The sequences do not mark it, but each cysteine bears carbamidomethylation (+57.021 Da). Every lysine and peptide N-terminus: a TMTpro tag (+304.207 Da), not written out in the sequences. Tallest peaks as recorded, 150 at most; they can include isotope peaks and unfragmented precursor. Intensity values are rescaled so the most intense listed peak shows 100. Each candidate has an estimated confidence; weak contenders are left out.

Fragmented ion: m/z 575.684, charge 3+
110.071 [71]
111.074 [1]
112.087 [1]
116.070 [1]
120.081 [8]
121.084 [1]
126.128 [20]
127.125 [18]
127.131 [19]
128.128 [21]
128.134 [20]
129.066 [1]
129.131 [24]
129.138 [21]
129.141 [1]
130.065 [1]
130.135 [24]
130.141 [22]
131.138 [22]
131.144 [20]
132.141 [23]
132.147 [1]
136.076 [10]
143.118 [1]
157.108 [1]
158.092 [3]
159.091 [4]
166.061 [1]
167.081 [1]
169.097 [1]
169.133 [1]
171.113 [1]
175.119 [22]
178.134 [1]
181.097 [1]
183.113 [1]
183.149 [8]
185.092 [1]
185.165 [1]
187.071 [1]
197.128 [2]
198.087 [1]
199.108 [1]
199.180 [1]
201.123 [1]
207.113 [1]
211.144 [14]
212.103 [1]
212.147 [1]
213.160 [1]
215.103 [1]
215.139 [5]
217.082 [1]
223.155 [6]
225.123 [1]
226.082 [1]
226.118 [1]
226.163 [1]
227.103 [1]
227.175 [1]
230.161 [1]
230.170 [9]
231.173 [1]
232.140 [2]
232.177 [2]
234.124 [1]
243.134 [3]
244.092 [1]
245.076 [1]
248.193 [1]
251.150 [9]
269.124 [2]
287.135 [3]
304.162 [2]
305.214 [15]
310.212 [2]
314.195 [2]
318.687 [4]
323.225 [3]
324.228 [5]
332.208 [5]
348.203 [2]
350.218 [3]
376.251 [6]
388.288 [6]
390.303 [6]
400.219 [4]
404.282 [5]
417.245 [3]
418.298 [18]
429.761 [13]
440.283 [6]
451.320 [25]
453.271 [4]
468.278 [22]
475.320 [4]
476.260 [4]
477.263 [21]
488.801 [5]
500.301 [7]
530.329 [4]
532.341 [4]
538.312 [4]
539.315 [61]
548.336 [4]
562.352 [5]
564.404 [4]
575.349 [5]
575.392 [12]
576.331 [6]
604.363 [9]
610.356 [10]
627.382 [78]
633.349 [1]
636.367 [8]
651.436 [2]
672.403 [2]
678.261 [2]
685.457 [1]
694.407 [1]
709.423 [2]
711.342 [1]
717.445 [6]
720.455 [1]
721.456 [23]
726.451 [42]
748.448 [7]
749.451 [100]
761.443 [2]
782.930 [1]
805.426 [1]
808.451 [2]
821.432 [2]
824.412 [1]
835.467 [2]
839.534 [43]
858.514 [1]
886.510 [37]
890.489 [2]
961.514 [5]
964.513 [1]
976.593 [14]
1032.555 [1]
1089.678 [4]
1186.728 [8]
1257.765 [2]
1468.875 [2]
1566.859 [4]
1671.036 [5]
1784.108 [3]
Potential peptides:
1. YAPLHLVPLIER | 99%
PTMs: only the fixed ones
Elemental formula: C76[13C]7H134N18[15N]2O19
Share of listed intensity explained: 77%
Cleavages seen: 11 of 11
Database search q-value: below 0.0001
Residues whose order the peaks leave open: none
Identified fragments:
mz,ion
175.119,y1 +R
304.162,y2 +E
417.245,y3 +I
530.329,y4 +L
627.382,y5 +P
314.195,y5²⁺
726.451,y6 +V
839.534,y7 +L
976.593,y8 +H
488.801,y8²⁺
1089.678,y9 +L
1186.728,y10 +P
1257.765,y11 +A
468.278,b1 +Y
539.315,b2 +A
636.367,b3 +P
749.451,b4 +L
886.510,b5 +H
500.301,b6²⁺ +L
157.108,y1-H2O
158.092,y1-NH3
287.135,y2-NH3
400.219,y3-NH3
610.356,y5-NH3
709.423,y6-NH3
440.283,a1
721.456,a4
858.514,a5
169.097,int. AP
169.133,int. VP-CO
183.149,int. PL-CO
185.165,int. LV-CO
197.128,int. VP
199.180,int. LI-CO
211.144,int. PL
213.160,int. LV
215.139,int. IE-CO
223.155,int. LH-CO
225.123,int. IE-H2O
227.175,int. LI
243.134,int. IE
251.150,int. LH
310.212,int. LVP
324.228,int. PLI
348.203,int. PLH
350.218,int. HLV
453.271,int. PLIE
110.071,immonium H
112.087,immonium R-NH3
136.076,immonium Y
305.214,intact tag
126.128,reporter ion
127.125,reporter ion
127.131,reporter ion
128.128,reporter ion
128.134,reporter ion
129.131,reporter ion
129.138,reporter ion
129.141,reporter ion
130.135,reporter ion
130.141,reporter ion
131.138,reporter ion
131.144,reporter ion
132.141,reporter ion
132.147,reporter ion
111.074,immonium H+i
212.147,int. PL+i

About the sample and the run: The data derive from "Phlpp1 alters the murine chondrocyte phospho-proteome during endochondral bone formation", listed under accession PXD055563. Organism: Mus musculus. The sample: material: chondrocytes; extract: total protein (unenriched); fraction: 05. The proteins underwent trypsin digestion. Acquisition instrument: Orbitrap Fusion Lumos.